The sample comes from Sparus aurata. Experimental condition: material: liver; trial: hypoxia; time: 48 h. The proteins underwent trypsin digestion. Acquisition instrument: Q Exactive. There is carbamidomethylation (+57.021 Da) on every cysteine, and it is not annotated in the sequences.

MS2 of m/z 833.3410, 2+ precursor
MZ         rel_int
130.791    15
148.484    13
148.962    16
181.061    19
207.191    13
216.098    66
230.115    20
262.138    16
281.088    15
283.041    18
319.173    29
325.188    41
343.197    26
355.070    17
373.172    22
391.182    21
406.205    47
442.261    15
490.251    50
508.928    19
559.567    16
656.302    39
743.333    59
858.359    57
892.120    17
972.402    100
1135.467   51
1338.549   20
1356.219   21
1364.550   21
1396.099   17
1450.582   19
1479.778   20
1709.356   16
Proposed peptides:
#1 SQSNNYNDSSYSGSR, probability 99%
Modifications: none
Share of listed intensity explained: 48%
Protein: Store-operated calcium entry-associated regulatory factor (A0A671UXG5)
Taxon: Sparus aurata
Stretches of unproven order: S1-Q2, S3-N5, S10-Y11, G13-R15
Interpreted peaks: y3 319.173, y4 406.205, y6 656.302, y7 743.333, y8 858.359, y9 972.402, y10 1135.467, y13 1450.582, b2 216.098